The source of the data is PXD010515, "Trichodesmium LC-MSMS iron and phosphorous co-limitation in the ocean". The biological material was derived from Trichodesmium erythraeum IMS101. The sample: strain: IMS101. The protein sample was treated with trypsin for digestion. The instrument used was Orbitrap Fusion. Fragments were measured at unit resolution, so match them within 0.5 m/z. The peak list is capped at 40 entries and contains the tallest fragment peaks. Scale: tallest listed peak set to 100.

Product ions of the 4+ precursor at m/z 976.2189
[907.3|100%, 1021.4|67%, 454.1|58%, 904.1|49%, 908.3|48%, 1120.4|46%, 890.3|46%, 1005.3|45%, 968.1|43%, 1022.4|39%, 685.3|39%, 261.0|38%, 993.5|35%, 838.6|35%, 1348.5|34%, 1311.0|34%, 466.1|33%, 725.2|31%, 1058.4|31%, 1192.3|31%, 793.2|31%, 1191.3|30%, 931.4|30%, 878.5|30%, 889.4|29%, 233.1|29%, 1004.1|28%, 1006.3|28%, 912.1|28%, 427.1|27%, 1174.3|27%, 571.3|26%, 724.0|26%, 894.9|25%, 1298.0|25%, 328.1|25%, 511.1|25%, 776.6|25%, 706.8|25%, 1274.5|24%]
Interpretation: YPLTDGSGYVEVATTRPETMLGDTGVAVNPNDDRYK
Match probability: 0.90
Lower-ranked matches: n/a
Mods: none
Calculated mass: 3900.8476 Da
Bond coverage: 7 of 35
Protein match: Valine--tRNA ligase (valS, Q10YZ0)
Protein positions: 208-243
Taxon: Trichodesmium erythraeum
Labelled peaks: y3 466.1, y7 907.3, y7²⁺ 454.1, y8 1021.4, y8²⁺ 511.1, y9 1120.4, y10 1191.3, y24²⁺ 1311.0, b2 261.0, y6-NH3 793.2, y7-H2O 889.4, y7-NH3 890.3, a2 233.1, y21²⁺ or y10-NH3 1174.3, b25-NH3²⁺ or b25-H2O²⁺ 1298.0, y7 isotope 908.3, y8 isotope 1022.4